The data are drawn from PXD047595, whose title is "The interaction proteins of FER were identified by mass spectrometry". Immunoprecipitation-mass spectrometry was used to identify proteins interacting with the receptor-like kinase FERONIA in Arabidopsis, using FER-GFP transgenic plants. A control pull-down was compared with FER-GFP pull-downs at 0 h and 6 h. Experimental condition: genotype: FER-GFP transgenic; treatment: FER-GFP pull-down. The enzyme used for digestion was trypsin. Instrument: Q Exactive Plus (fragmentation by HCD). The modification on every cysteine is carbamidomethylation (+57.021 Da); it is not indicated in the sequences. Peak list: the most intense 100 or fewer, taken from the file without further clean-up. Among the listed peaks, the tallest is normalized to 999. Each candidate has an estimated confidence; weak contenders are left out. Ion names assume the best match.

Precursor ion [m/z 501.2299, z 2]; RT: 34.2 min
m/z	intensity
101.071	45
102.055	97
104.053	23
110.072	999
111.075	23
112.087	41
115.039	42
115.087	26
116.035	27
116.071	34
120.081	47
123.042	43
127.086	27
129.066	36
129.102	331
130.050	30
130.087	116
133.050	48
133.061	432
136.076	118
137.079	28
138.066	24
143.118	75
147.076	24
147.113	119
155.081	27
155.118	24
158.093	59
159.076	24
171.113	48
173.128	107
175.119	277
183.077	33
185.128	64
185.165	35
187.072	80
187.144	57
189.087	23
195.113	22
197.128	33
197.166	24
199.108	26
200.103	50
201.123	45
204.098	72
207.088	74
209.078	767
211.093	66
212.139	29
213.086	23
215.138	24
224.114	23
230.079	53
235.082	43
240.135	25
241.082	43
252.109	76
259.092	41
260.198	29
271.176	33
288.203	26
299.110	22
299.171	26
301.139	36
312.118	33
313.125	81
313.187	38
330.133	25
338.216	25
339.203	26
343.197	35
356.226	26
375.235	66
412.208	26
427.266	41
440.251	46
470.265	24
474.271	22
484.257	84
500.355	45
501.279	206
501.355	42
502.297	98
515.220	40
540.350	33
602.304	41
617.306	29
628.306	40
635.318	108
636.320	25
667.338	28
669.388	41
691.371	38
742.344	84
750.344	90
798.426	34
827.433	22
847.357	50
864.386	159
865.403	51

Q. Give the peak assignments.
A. 102.055 imm E, 104.053 imm M, 110.072 imm H, 111.075 imm H isotope, 112.087 imm R-NH3, 158.093 y1-NH3, 175.119 y1, 224.114 a2, 235.082 b2-NH3, 241.082 b4-NH3^2, 252.109 b2, 271.176 y2-NH3, 288.203 y2, 375.235 y3, 617.306 y5-H2O, 635.318 y5, 636.320 y5 isotope, 750.344 y6, 847.357 y7-NH3, 864.386 y7

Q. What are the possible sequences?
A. HNDMESLR 90%